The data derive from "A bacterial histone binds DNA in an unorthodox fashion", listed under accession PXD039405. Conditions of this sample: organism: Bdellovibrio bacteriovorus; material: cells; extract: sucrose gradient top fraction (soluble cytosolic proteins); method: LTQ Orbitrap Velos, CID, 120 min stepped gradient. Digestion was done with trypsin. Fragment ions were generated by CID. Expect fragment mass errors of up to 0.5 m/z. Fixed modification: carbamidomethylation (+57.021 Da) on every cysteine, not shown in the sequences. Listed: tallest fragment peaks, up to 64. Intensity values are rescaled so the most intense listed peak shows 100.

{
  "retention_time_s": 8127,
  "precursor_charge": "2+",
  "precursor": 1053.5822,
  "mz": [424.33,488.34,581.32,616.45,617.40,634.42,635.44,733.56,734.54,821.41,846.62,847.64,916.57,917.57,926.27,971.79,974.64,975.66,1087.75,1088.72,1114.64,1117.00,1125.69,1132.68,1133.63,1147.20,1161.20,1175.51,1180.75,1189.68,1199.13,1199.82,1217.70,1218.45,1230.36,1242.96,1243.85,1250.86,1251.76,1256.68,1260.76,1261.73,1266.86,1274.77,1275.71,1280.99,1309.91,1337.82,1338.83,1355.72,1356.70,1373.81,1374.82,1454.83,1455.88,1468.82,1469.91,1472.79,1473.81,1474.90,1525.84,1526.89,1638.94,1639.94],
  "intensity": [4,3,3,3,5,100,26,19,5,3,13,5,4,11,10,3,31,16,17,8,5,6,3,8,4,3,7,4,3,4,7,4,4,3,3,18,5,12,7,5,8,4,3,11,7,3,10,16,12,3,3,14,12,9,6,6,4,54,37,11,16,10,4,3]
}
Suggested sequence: VVGPDLGMSYLGALVPLNYK, 90%
PTMs: none; Elemental formula: C98H156N22O27S; Monoisotopic mass: 2105.1231 Da; Intensity explained: 79%; From protein: Sugar ABC transporter substrate-binding protein (B9G79_08760, A0A1Z3N887); Residues: 440-459; Species: Bdellovibrio bacteriovorus; Neutral mass: 2105.150 Da; Residues the ladder does not order: V1-G3, P4-D5, P16-L17, N18-K20
Annotation:
* 424.33 = y3+
* 581.32 = b6+
* 616.45 = y5-H2O+
* 617.40 = y5-NH3+
* 634.42 = y5+
* 635.44 = y5+ isotope
* 733.56 = y6+
* 734.54 = y6+ isotope
* 846.62 = y7+
* 847.64 = y7+ isotope
* 917.57 = y8+
* 926.27 = y17++
* 974.64 = y9+
* 975.66 = y9+ isotope
* 1087.75 = y10+
* 1088.72 = y10+ isotope
* 1114.64 = b11-H2O+
* 1132.68 = b11+
* 1133.63 = b11+ isotope
* 1189.68 = b12+
* 1250.86 = y11+
* 1251.76 = y11+ isotope
* 1260.76 = b13+
* 1261.73 = b13+ isotope
* 1337.82 = y12+
* 1338.83 = y12+ isotope
* 1355.72 = b14-H2O+
* 1356.70 = b14-H2O+ isotope
* 1373.81 = b14+
* 1374.82 = b14+ isotope
* 1454.83 = b15-H2O+
* 1468.82 = y13+
* 1469.91 = y13+ isotope
* 1472.79 = b15+
* 1473.81 = b15+ isotope
* 1525.84 = y14+
* 1526.89 = y14+ isotope
* 1638.94 = y15+
* 1639.94 = y15+ isotope